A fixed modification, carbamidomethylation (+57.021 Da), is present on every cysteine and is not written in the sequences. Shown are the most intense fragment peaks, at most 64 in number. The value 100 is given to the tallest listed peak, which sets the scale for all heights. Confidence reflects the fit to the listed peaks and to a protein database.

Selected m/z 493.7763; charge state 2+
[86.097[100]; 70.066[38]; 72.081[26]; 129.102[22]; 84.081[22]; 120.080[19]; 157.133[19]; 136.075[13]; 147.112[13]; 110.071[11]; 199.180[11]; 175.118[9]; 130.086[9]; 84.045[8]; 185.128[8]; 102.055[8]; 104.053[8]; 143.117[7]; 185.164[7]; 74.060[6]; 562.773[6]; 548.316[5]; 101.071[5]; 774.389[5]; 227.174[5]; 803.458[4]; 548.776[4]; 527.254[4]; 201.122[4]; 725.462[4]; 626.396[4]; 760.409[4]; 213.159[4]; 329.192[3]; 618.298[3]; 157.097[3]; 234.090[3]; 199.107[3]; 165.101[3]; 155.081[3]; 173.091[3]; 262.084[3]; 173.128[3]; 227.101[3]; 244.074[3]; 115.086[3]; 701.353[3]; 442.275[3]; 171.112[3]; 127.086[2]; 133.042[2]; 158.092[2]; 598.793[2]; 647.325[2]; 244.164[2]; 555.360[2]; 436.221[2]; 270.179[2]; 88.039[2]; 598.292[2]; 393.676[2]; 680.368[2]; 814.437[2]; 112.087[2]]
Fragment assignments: imm. L/I = 86.097, imm. P = 70.066, imm. V = 72.081, internal AL-28 = 157.133, internal LL-28 = 199.180, y1 = 175.118, internal AL = 185.128, internal VA-28 = 143.117, imm. T = 74.060, internal LL = 227.174, internal TV = 201.122, y7 = 725.462, y6 = 626.396, y3 = 329.192, a2 = 234.090, internal PG = 155.081, b2 = 262.084, internal TV-28 = 173.128, b2-18 = 244.074, y4 = 442.275, internal VA = 171.112, internal PG-28 = 127.086, a1 = 133.042, y1-17 = 158.092, y5 = 555.360, imm. R-17 = 112.087
Top hit: CTVALLPGR (prob. 99%)
Molecular formula: C42H75N13O12S | Calculated monoisotopic mass: 985.5379 Da | Error: +0.2 ppm | Matched intensity: 55% | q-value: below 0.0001 | Protein: Major histocompatibility complex II gamma chains (iclp, B2RFS6) | Location: 179-187 | Precursor neutral mass: 985.538 Da | Order not shown by the fragments: C1-T2, P7-G8

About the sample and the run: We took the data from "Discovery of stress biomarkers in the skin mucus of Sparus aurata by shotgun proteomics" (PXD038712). Derived from Sparus aurata. Recorded for this sample: material: skin mucus; treatment: hypoxia. The digest was prepared with trypsin. Acquisition instrument: Q Exactive.